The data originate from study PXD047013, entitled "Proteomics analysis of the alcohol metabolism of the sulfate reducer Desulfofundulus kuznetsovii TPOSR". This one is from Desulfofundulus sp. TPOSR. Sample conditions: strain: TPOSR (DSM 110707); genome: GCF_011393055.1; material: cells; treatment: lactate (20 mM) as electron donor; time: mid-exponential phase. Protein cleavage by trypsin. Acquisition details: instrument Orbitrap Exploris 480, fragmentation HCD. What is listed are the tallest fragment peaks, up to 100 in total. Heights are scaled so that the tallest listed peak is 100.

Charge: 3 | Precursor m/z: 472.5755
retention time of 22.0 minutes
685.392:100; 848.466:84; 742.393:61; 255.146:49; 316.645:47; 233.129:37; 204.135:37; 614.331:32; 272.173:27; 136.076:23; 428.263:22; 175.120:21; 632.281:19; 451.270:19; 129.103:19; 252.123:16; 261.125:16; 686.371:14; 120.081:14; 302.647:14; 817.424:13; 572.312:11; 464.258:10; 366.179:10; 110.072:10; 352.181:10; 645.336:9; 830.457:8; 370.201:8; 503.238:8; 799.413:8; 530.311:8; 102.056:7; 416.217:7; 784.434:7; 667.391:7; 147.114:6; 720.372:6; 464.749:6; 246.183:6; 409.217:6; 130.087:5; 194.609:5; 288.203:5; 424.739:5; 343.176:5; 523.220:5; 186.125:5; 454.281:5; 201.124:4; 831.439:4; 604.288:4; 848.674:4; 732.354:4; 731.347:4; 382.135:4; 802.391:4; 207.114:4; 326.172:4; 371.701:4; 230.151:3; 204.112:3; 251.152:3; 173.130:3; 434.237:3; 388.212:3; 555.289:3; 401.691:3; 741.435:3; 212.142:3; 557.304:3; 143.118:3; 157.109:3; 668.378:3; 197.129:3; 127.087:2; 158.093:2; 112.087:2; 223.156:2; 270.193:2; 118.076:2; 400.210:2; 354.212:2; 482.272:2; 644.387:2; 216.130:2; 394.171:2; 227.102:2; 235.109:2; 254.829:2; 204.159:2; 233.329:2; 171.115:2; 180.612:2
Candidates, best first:
#1 HIHDEVAYYIR (confidence 80%)
#2 HLHDEVAYYIR (confidence 20%)
Leucine and isoleucine cannot be told apart here.
Peak annotations (top candidate): y1 175.120, y2 288.203, y3 451.270, y4 614.331, y6 784.434, b2 251.152, b3 388.212, b3++ 194.609, b4 503.238, b4++ 252.123, b5 632.281, b5++ 316.645, b6 731.347, b6++ 366.179, b7 802.391, b7++ 401.691, y1-H2O 157.109, y1-NH3 158.093, y2-H2O 270.193, y3-NH3 434.237, b3-H2O 370.201, a2 223.156, a5 604.288, internal-HDE 382.135, immonium E 102.056, immonium H 110.072, immonium R-NH3 112.087, immonium Y 136.076